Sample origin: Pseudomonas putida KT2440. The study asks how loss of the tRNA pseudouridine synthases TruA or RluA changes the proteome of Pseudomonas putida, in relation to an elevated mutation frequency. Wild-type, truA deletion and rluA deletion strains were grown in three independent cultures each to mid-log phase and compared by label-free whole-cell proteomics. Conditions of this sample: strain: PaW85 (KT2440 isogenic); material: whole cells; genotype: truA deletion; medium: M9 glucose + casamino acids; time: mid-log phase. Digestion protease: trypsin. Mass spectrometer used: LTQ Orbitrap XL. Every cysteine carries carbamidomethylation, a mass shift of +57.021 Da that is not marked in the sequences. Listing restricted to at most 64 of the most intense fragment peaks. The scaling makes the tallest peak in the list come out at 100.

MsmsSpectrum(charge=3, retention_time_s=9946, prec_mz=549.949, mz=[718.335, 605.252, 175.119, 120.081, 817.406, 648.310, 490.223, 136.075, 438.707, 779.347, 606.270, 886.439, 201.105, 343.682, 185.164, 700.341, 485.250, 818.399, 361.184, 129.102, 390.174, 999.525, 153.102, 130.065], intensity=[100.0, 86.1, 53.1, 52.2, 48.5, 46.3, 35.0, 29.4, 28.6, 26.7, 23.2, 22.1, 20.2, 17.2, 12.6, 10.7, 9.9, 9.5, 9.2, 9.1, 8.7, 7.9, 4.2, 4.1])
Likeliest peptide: FNQVQTLVLDEADR (confidence 0.99)
Monoisotopic mass: 1646.8264 Da | Matched intensity: 60% | Cleavages seen: 7 of 13 | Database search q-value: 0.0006 | Protein's organism: Pseudomonas putida | Order taken from the database: F1-Q3, V4-L7, A12-D13
Peak assignments: {"120.08": "immonium F", "175.12": "y1", "361.18": "y3", "390.17": "b3", "490.22": "y4", "605.25": "y5", "700.34": "b6-H2O", "718.34": "y6", "817.41": "y7"}